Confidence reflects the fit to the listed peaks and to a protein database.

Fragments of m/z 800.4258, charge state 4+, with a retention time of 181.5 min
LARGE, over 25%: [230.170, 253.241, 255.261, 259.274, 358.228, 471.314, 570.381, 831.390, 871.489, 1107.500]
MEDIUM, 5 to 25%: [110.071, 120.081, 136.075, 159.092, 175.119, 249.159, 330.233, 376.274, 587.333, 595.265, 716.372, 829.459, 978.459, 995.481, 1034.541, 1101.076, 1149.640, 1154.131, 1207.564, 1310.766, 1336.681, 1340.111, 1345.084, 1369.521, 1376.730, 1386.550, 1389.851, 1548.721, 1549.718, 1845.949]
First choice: [TMT6plex]-QIVWDYIEK[TMT6plex]NDLVEFPRPC[Carbamidomethyl]YR
Confidence in the match: 90%
Alternative assignments: -
Modified residues: a TMT 6/10/11-plex tag on the N-terminus, a TMT 6/10/11-plex tag on K9 and carbamidomethylation on C19
Calculated mass: 3197.6738 Da
Precursor error: +0.1 ppm
Bond coverage: 9 of 20
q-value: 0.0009
Source protein: Methenyltetrahydrofolate synthase domain-containing protein (MGAL_10B085656, A0A8B6HRA5)
Location: 24-44
Protein's organism: Mytilus galloprovincialis
Observed mass: 3197.674 Da
Labelled peaks: {"imm(F)": 120.081, "imm(Y)": 136.075, "imm(W)": 159.092, "y1+": 175.119, "tag ion": 230.170, "a1+": 330.233, "b1+": 358.228, "b2+": 471.314, "b3+": 570.381, "internal K[TMT6plex]ND": 587.333, "y4+": 595.265, "internal EK[TMT6plex]ND": 716.372, "y6-NH3+": 831.390, "b5+": 871.489, "y7-NH3+": 978.459, "y7+": 995.481, "b6+": 1034.541, "y8-NH3+": 1107.500, "y10+": 1336.681, "y12-NH3+": 1548.721}

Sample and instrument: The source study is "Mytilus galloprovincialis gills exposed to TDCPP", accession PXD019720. Material from Mytilus galloprovincialis was analysed. Digested with trypsin. The data come from LTQ Orbitrap Elite.